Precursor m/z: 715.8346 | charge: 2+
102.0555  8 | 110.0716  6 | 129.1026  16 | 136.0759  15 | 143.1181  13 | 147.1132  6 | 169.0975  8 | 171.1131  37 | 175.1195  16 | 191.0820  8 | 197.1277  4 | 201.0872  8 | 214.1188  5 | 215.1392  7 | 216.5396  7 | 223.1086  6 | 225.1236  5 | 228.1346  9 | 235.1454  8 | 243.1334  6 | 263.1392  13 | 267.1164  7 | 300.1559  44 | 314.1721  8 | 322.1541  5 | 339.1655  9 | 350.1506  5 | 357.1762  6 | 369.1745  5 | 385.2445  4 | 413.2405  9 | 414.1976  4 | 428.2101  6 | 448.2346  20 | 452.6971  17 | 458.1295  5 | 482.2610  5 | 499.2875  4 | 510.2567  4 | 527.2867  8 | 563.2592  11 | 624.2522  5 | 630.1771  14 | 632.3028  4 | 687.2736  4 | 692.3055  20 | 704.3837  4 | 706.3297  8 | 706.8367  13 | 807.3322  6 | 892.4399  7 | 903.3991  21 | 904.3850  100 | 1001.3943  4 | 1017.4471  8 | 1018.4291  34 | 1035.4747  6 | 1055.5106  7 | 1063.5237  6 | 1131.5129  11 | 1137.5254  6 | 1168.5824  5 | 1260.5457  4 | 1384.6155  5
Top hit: VAELNPDEN[Deamidated]C[Carbamidomethyl]IR
Assignment confidence: 99%
Runners-up: -
Elemental formula: C58H95N17O23S
Precursor mass error: +2.7 ppm
Intensity explained: 62%
Bonds covered: 9 of 11
From protein: Sulfide:quinone oxidoreductase, mitochondrial (Sqor, Q9R112)
Protein's organism: Mus musculus
Observed mass: 1429.655 Da
Fragment annotation:
- immonium E, 102.06
- a2, 143.12
- b2, 171.11
- y1, 175.12
- int(AE), 201.09
- int(EL-CO), 215.14
- int(EL-H2O), 225.12
- int(LN), 228.13
- int(EL), 243.13
- b3, 300.16
- int(AEL), 314.17
- int(ELN-H2O), 339.17
- int(ELN), 357.18
- a4, 385.24
- b4, 413.24
- y3, 448.23
- y7 2+, 452.70
- a5, 499.29
- b5-NH3, 510.26
- b5, 527.29
- y4, 563.26
- y5, 692.31
- y6, 807.33
- y7, 904.39
- y8-NH3, 1001.39
- y8, 1018.43
- y9, 1131.51
- y10, 1260.55

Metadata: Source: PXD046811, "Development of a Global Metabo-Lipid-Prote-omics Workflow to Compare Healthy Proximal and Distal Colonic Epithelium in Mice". Species sampled: Mus musculus. The sample: genotype: wild type; health: healthy. Proteolysis: trypsin. Mass spectrometer Q Exactive HF-X, fragmentation HCD.